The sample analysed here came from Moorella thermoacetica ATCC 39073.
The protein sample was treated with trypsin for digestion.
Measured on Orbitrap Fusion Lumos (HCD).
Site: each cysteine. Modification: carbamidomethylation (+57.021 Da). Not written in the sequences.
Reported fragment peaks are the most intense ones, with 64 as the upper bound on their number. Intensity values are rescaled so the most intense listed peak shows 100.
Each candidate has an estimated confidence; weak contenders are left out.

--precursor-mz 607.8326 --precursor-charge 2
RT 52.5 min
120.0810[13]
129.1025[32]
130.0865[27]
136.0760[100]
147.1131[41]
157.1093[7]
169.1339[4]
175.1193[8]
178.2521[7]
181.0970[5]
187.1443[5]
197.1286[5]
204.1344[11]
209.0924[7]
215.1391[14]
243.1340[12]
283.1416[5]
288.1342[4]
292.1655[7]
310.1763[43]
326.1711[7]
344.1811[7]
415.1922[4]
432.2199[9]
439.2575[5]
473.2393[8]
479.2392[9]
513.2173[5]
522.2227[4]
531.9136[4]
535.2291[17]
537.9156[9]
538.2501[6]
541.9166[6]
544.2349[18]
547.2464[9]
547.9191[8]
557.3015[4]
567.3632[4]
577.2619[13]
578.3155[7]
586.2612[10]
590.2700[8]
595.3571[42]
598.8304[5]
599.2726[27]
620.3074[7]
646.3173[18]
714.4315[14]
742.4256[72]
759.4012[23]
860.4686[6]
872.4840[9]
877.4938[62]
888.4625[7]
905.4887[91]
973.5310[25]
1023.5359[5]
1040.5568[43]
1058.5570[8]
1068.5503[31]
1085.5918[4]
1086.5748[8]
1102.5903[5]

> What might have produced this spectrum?
RPVLEFYYK
Confidence: high
Could also be: n/a

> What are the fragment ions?
y1 147.1131, y2 310.1763, y3 473.2393, y4 620.3074, y8 1058.5570, b5 595.3571, b6 742.4256, b7 905.4887, b8 1068.5503, y1-18 129.1025, y1-17 130.0865, y2-18 292.1655, b7-17 888.4625, a5 567.3632, a6 714.4315, a7 877.4938, a8 1040.5568, parent-18(2+) 598.8304, internal PV-28 169.1339, internal PV 197.1286, internal PVLE 439.2575, imm F 120.0810, imm Y 136.0760
Further peaks fit a co-eluting peptide: IETLLVDEGAR, charge 2, m/z 608.33; its peaks: y1 175.1193, b2 243.1340, b3 344.1811, y4 432.2199, y5 547.2464, y6 646.3173, y7 759.4012, y8 872.4840, y9 973.5310